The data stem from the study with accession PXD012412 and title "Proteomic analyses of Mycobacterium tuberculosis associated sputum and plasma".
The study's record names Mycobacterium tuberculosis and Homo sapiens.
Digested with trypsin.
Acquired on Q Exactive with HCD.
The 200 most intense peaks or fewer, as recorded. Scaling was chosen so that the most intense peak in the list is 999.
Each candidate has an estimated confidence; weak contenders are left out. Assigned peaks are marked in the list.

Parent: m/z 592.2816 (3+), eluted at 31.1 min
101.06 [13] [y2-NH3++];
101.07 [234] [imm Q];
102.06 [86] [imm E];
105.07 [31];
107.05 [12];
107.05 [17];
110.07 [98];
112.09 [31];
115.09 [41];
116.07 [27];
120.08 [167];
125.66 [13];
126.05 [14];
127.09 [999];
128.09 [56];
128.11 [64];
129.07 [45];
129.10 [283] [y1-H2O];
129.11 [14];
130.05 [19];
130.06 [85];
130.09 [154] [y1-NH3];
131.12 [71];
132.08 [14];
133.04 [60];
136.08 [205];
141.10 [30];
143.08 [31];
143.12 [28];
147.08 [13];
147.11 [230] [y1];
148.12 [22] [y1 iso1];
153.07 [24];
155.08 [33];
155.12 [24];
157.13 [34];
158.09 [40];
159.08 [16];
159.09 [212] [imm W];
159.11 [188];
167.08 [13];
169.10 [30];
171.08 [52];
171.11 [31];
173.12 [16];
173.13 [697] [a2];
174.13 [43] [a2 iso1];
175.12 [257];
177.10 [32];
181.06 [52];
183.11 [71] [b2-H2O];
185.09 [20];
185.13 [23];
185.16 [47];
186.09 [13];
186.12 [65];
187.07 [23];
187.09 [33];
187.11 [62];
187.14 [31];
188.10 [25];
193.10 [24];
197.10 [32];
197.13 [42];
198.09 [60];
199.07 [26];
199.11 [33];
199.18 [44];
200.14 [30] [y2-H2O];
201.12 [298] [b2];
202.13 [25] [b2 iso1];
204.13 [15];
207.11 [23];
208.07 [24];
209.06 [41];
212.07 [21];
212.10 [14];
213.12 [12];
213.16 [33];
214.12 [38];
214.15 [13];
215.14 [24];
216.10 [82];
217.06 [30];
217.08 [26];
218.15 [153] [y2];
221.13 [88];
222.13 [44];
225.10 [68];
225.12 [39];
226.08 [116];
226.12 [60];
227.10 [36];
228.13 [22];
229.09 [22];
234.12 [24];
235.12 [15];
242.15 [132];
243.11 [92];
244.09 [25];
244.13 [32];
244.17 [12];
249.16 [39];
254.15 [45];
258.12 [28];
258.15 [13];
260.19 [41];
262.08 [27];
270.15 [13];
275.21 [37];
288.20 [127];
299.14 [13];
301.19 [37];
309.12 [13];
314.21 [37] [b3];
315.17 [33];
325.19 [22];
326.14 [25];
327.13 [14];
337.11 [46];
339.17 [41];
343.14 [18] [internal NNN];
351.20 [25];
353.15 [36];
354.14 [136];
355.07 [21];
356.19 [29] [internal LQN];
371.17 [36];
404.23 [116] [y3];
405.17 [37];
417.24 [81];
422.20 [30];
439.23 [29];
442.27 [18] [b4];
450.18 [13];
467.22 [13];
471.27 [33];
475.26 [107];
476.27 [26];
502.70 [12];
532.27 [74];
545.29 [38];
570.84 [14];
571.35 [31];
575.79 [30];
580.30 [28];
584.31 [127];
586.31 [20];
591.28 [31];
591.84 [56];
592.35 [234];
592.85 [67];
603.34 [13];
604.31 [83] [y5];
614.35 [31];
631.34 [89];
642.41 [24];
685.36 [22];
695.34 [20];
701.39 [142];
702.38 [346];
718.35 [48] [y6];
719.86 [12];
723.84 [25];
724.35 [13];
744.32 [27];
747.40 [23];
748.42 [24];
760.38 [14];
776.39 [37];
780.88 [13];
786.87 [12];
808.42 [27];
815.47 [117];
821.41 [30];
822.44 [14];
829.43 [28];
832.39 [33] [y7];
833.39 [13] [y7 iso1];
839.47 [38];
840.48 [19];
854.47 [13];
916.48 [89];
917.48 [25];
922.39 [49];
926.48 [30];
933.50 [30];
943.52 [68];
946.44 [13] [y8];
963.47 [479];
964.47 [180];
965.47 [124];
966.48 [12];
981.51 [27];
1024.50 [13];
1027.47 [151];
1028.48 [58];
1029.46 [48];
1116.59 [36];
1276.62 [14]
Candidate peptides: {"TVLQNTDGNNNEAWAK": "moderate, 70%", "TVIQNTDGNNNEAWAK": "very weak, 25%"}
The sequence fits with Ile and with Leu.
Observed mass: 1773.823 Da